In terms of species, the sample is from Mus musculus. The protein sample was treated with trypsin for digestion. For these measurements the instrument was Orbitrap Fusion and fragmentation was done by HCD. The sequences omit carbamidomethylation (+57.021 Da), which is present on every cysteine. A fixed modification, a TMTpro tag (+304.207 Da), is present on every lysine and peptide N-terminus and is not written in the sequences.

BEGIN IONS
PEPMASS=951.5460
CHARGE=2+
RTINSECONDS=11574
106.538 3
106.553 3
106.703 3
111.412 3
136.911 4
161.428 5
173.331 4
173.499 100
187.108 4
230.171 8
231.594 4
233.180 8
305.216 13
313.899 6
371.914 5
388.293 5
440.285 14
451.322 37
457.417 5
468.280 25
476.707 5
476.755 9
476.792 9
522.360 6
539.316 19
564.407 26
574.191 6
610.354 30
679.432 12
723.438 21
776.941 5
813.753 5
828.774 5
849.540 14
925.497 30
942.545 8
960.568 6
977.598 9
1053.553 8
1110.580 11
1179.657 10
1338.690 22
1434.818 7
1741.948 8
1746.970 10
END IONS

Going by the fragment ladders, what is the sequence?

The precursor ion at m/z 951.5460 carries charge 2+, so its neutral mass is 1901.077 Da.

With water plus a proton (19.018) as the starting point, the y ladder from the C-terminus reads:
y1 451.322: +432.304 = K(+304.21)
y2 564.407: +113.085 = L/I
y3 679.432: +115.025 = D
y5 849.540: +170.108 = a gap consistent with A + V, or G + L/I
y6 977.598: +128.058 = Q
y8 1179.657: +202.059 = a gap consistent with A + M, or D + S
y(n) 1434.818: +255.161 = a gap consistent with R + V
Delta mass, final y ion to intact peptide (MH+): 467.27 = Y with the terminal +304.21

b ions: N-terminus first, starting mass one proton (1.007):
b1 468.280: +467.273 = Y with the terminal +304.21
b2 539.316: +71.036 = A
b3 610.354: +71.038 = A
b4 723.438: +113.084 = L/I
b6 925.497: +202.059 = a gap consistent with A + M, or D + S
b7 1053.553: +128.056 = Q
b8 1110.580: +57.027 = G
b10 1338.690: +228.110 = a gap consistent with D + L/I, or E + V, or M + P
Final b -> MH+ less water: 545.38 = a gap consistent with K(+304.21) + L/I

Joining the ladders at b 1110.580 and y 679.432: 113.08 = L/I

Sequence with mass gaps: YAAL<202.059>QGLDLK. I and L are not distinguished.

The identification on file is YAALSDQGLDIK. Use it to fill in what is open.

202.059 Da is SD, whose residues add up to 202.059.
The peptide's calculated mass is 1901.076 Da.

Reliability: 0.99
Annotation:
451.322  y1
610.354  b3
925.497  b6
564.407  y2
468.280  b1
1338.690  b10
723.438  b4
539.316  b2
849.540  y5
440.285  a1
305.216  intact tag
679.432  y3
1110.580  b8
1179.657  y8
977.598  y6
942.545  prec-H2O(2+)
1053.553  b7
1434.818  y11
960.568  y6-NH3